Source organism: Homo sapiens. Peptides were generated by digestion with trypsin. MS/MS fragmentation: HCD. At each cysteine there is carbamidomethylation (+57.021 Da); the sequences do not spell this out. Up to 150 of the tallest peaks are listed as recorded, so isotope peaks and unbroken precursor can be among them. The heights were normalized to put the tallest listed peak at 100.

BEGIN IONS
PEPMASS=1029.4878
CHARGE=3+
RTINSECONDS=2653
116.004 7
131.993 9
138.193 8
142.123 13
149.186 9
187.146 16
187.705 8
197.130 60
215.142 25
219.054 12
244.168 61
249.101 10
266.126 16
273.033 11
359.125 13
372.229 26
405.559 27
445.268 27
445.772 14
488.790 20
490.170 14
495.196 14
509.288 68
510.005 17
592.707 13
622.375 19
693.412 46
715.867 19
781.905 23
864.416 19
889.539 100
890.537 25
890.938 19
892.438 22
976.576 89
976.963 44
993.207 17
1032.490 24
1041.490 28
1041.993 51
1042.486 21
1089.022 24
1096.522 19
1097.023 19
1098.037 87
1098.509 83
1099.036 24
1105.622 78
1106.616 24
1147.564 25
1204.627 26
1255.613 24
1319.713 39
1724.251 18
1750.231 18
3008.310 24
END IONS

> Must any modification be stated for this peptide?
Yes, the peptide has oxidation on M5.

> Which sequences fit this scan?
1) LTESM[Oxidation]TNVLEGDSMDQDVESPVAIHQPK (very strong, 99%)

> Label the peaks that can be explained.
y2 244.168 | y3 372.229 | y4 509.288 | y5 622.375 | y6 693.412 | y8 889.539 | y8^2+ 445.268 | y9 976.576 | y9^2+ 488.790 | y10 1105.622 | y12 1319.713 | y14^2+ 781.905 | y16^2+ 890.938 | y18^2+ 976.963 | y19^2+ 1041.490 | y20^2+ 1098.037 | y21^2+ 1147.564 | b2 215.142 | y13-NH3^2+ 715.867 | y19-H2O^2+ 1032.490 | y20-H2O^2+ 1089.022 | b2-H2O 197.130 | a2 187.146 | int(HQ) 266.126 | int(DQD) 359.125 | int(MDQD) 490.170 | y8^2+ 13C 445.772 | y8 13C 890.537 | y19^2+ 13C 1041.993 | y19^2+ 13C2 1042.486 | y10 13C 1106.616

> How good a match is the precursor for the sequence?
A theoretical m/z of 1029.4813 puts the error at +6.3 ppm.

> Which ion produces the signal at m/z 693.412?
m/z 693.412 is due to y6, that is, the last 6 residues (AIHQPK), charge 1+.